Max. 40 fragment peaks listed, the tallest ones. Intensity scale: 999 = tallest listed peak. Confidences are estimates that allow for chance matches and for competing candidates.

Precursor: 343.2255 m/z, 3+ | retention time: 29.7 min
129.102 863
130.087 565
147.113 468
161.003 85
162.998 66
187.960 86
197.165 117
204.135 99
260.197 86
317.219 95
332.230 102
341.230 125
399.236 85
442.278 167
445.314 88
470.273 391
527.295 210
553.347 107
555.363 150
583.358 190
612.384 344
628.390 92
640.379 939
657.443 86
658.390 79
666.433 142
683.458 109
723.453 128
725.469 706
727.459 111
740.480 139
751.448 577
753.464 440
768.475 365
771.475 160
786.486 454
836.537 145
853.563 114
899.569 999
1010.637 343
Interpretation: KIERAIGLK (90%); alternatively KGNLGLKGIK (5%)
Different peptides fit this precursor.
Elemental formula: C46H86N14O12
Calculated mass: 1026.6550 Da
Share of listed intensity explained: 50%
Cleavages seen: 6 of 8
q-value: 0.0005
Order taken from the database: R4-I6
Explained peaks, assuming the first:
899.569  y8+
129.102  y1-H2O+
751.448  b7-NH3+
130.087  y1-NH3+
147.113  y1+
786.486  y7+
470.273  internal IERA
768.475  b7+
740.480  a7+
341.230  internal RAI
317.219  y3+
260.197  y2+
657.443  y6+
399.236  internal IER

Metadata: Organism(s): Homo sapiens. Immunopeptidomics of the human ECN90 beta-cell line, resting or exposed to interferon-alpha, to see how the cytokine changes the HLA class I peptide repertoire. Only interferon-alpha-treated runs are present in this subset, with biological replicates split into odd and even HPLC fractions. Conditions of this sample: strain: ECN90 beta-cell line; material: pancreatic beta cells; treatment: interferon-alpha; fraction: even HPLC fractions pool. Enzyme field: none; sample not digested. MS used: Q Exactive HF.